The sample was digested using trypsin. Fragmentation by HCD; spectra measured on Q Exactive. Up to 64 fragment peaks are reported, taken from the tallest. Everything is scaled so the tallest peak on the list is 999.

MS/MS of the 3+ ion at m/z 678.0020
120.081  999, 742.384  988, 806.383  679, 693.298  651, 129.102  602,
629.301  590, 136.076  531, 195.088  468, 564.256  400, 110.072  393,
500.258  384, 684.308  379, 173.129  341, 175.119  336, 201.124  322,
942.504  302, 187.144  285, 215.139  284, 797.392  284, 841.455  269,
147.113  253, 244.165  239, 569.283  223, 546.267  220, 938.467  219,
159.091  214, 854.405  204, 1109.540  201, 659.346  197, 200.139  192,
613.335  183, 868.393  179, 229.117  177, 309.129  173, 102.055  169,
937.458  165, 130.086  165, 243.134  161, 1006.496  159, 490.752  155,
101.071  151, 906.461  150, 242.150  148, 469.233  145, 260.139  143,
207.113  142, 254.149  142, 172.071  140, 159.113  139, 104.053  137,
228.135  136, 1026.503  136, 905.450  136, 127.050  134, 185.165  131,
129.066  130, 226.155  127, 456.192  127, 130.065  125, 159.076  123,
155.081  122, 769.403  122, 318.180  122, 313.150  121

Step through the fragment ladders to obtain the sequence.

Taking the precursor at m/z 678.0020 with its charge of 3+, we get a neutral mass of 2030.984 Da.

y ions: C-terminus first, starting mass water plus a proton (19.018):
y1 175.119: +156.101 = R
y? 564.256: +389.137 = unidentified residues
y? 693.298: +129.042 = E
y? 806.383: +113.085 = L/I
y? 905.450: +99.067 = V
y? 1006.496: +101.046 = T
Last y -> MH+ (whole peptide): 1025.50 = unidentified residues

The b series goes from the N-terminus, and its starting value is a proton (1.007):
b2 195.088: +194.081 = perhaps G + H (order unknown)
b3 309.129: +114.041 = N
b4 456.192: +147.063 = F
b5 569.283: +113.091 = L/I
b6 684.308: +115.025 = D
b7 797.392: +113.084 = L/I
b8 854.405: +57.013 = G
b10 1026.503: +172.098 = perhaps A + T (order unknown)

Putting the steps together: [194.081]NFLDLG[172.098]TVLE[389.137]R. This is not a full sequence. L stands for leucine or isoleucine, which have the same mass.

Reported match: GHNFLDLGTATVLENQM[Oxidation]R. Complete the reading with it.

194.081 Da is GH, whose residues add up to 194.080.
172.098 Da is TA, whose residues add up to 172.085.
389.137 Da is NQM[Oxidation], whose residues add up to 389.137.
Its calculated mass is 2030.984 Da, and the precursor gives 2030.984.

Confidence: very strong, 99%
What each peak is: 101.071 is immonium Q | 102.055 is immonium E | 104.053 is immonium M | 110.072 is immonium H | 120.081 is immonium F | 175.119 is y1 | 195.088 is b2 | 309.129 is b3 | 456.192 is b4 | 469.233 is b9-18^2 | 500.258 is y4-64 | 564.256 is y4 | 569.283 is b5 | 629.301 is y5-64 | 684.308 is b6 | 693.298 is y5 | 742.384 is y6-64 | 769.403 is a7 | 797.392 is b7 | 806.383 is y6 | 841.455 is y7-64 | 854.405 is b8 | 905.450 is y7 | 906.461 is y7 13C | 937.458 is b9-18 | 942.504 is y8-64 | 1006.496 is y8 | 1026.503 is b10 | 1109.540 is b11-18